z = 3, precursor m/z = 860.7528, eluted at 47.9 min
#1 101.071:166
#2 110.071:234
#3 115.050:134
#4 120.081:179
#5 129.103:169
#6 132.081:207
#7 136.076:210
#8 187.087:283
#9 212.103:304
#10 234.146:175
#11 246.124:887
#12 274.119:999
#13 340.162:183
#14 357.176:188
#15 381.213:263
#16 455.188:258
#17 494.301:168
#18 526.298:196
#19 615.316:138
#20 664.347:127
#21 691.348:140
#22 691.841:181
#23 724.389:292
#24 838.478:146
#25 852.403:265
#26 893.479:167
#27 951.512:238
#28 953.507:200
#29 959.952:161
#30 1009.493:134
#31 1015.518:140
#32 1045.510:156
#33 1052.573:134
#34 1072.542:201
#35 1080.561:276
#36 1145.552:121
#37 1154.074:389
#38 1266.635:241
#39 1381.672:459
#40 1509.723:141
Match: SWYDNEAGYSNKLVDLAQHVASL - 90%
Modifications: none | Formula: C115H170N30O38 | Matched intensity: 42% | Bonds covered: 7 of 22 | From protein: Glyceraldehyde-3-phosphate dehydrogenase (Celly_2598, F0R9S0) | Termini: one end was not made by the enzyme | Residues whose order the peaks leave open: S1-W2, D4-E6, A7-L13, L16-Q18, H19-L23
Fragment matches:
526.298 → y5
838.478 → y8 +LAQ
953.507 → y9 +D
1052.573 → y10 +V
893.479 → y17++
1072.542 → y20++ +DNE
1154.074 → y21++ +Y
274.119 → b2 +SW
1145.552 → y21-NH3++
246.124 → a2
101.071 → imm. Q
110.071 → imm. H
136.076 → imm. Y

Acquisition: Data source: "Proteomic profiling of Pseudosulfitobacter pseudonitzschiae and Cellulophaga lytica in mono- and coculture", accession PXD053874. The study's record names Cellulophaga lytica and Pseudosulfitobacter pseudonitzschiae. Recorded for this sample: material: cells from agar colonies; medium: RMAR agar (1.2% agar). Protease for the digest: trypsin. Measured on Orbitrap Exploris 480 (HCD).